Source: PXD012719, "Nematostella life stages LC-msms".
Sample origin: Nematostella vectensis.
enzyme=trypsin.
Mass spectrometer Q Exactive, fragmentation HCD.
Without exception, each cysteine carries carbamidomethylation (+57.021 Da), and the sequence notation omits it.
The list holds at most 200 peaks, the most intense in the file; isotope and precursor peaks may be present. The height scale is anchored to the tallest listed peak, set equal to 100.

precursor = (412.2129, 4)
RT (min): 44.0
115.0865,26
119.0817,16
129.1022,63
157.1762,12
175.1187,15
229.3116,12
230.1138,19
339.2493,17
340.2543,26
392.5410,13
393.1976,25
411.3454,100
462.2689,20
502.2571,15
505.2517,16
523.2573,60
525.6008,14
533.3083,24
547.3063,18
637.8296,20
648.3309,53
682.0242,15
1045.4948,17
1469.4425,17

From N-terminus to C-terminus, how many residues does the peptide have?
15 amino acid residues.

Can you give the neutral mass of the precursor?
Take the m/z, subtract 1.00728, multiply what remains by 4, and you get 1644.822 Da.

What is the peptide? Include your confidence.
AATQTKPYHDASVTR, firm

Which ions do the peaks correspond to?
175.1187 y1; 462.2689 y4; 533.3083 y5; 648.3309 y6; 393.1976 y7++; 1045.4948 y9; 523.2573 y9++; 637.8296 y11++; 525.6008 y14+++; 115.0865 a2; 230.1138 internal TQ

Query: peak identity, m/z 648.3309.
The identity of the m/z 648.3309 peak is y6: the last 6 residues (DASVTR), charge 1+.

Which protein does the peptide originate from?
Microbial-type PARG catalytic domain-containing protein (NEMVEDRAFT_v1g209524, A7SB20), residues 79 to 93 (not unique: other genes encoding it, 1).

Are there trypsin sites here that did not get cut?
None present.